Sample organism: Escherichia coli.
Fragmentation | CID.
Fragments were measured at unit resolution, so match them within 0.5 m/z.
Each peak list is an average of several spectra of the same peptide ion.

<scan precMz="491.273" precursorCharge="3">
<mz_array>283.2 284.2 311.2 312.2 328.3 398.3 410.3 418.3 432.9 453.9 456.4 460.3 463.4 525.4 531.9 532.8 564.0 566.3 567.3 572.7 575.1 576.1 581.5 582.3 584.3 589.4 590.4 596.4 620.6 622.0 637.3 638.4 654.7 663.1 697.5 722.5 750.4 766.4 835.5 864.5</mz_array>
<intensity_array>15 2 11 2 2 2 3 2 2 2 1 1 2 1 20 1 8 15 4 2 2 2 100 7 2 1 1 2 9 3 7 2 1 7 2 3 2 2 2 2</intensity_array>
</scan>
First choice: FYVVVNIAPHNAK
Assignment confidence: high
Molecular formula: C70H106N18O17
Monoisotopic mass: 1470.7983 Da
Intensity explained: 76%
Bonds covered: 7 of 12
Protein match: tRNA hydroxylation protein P (trhP, P76403)
Location: 62-74
Stretches of unproven order: P9-K13
Matched peaks: 581.5 [y11^2+], 531.9 [y10^2+], 566.3 [y5], 283.2 [a2], 311.2 [b2], 663.1 [y12^2+], 637.3 [y6], 567.3 [y5 13C], 410.3 [b3], 722.5 [b6], 432.9 [y8^2+], 835.5 [b7], 453.9 [b8^2+], 638.4 [y6 13C], 418.3 [b7^2+], 864.5 [y8]